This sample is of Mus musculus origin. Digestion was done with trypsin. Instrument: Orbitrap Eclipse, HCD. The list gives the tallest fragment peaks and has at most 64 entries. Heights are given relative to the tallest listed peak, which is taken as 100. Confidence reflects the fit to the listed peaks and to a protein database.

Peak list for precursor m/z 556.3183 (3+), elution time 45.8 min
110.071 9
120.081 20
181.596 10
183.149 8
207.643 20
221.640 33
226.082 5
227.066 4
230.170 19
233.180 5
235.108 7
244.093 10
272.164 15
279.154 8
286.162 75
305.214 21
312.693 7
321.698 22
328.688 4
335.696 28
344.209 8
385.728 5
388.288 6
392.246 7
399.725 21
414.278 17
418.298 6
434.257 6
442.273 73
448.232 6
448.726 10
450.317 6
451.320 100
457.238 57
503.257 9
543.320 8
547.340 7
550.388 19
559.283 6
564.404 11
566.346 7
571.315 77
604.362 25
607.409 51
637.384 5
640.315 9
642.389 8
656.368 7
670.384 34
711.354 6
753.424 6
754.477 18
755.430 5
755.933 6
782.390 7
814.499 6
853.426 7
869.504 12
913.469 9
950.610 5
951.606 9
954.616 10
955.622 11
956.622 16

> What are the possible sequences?
[TMTpro]-HEVQDFGVK[TMTpro] (0.99)

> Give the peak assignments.
451.320 = y1 | 550.388 = y2 | 607.409 = y3 | 754.477 = y4 | 869.504 = y5 | 442.273 = b1 | 221.640 = b1++ | 571.315 = b2 | 286.162 = b2++ | 670.384 = b3 | 335.696 = b3++ | 399.725 = b4++ | 913.469 = b5 | 457.238 = b5++ | 559.283 = b7++ | 448.232 = b5-H2O++ | 448.726 = b5-NH3++ | 414.278 = a1 | 543.320 = a2 | 642.389 = a3 | 244.093 = int QD | 110.071 = immonium H | 120.081 = immonium F | 305.214 = cleaved tag

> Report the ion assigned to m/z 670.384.
For m/z 670.384, the assignment is b3: the first 3 residues (HEV), charge 1+.

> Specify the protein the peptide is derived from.
17-beta-hydroxysteroid dehydrogenase type 6 (Hsd17b6, Q9R092), residues 192 to 200.